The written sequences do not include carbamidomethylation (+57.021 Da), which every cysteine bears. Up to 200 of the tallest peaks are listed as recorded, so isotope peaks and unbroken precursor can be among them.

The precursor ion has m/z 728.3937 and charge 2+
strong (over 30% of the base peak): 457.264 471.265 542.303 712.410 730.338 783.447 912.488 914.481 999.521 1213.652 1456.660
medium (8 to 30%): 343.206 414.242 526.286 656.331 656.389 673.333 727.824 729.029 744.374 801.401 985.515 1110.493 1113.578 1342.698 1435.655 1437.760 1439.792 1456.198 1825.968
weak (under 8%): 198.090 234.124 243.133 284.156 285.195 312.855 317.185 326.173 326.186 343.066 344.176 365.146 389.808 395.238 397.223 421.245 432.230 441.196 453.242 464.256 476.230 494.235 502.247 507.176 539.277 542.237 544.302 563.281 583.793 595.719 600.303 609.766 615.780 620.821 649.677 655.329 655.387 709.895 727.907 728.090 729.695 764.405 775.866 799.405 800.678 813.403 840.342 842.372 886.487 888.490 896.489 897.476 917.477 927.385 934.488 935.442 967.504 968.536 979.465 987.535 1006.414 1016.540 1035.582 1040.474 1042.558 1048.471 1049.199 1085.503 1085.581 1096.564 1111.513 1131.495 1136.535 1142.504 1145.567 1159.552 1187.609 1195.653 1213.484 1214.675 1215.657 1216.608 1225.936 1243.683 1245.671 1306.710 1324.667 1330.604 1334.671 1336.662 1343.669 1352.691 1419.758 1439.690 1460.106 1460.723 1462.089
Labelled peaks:
m/z 343.206: y3 +PAR
m/z 414.242: y4 +A
m/z 471.265: y5 +G
m/z 542.303: y6 +A
m/z 655.387: y7 +L
m/z 712.410: y8 +G
m/z 783.447: y9 +A
m/z 912.488: y10 +E
m/z 999.521: y11 +S
m/z 1213.652: y12 +K[hydroxyisobutyryl]
m/z 1342.698: y13 +E
m/z 243.133: b2 +LE
m/z 457.264: b3 +K[hydroxyisobutyryl]
m/z 544.302: b4 +S
m/z 673.333: b5 +E
m/z 744.374: b6 +A
m/z 801.401: b7 +G
m/z 914.481: b8 +L
m/z 985.515: b9 +A
m/z 1113.578: b11 +GA
m/z 326.186: y3-NH3
m/z 397.223: y4-NH3
m/z 1195.653: y12-H2O
m/z 1324.667: y13-H2O
m/z 526.286: b4-H2O
m/z 655.329: b5-H2O
m/z 967.504: b9-H2O
m/z 1096.564: b11-NH3
m/z 886.487: a8
m/z 1085.581: a11
m/z 502.247: int(K[hydroxyisobutyryl]SEA)
Possible sequences:
  LEK[hydroxyisobutyryl]SEAGLAGAPAR - 0.90
PTMs: hydroxyisobutyrylation on K3; Calculated mass: 1454.7729 Da; Bond coverage: 11 of 13; Protein: AP-3 complex subunit sigma-1 (Ap3s1, Q9DCR2); Protein positions: 147-160; Neutral mass: 1454.773 Da; Order not fixed by the main ion series: P12-R14

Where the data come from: The specimen is from Mus musculus. Experimental condition: material: kidney. Proteins were cut into peptides with trypsin. Mass spectrometer: timsTOF Pro. The software merged each recognised isotope cluster into one peak at charge 1.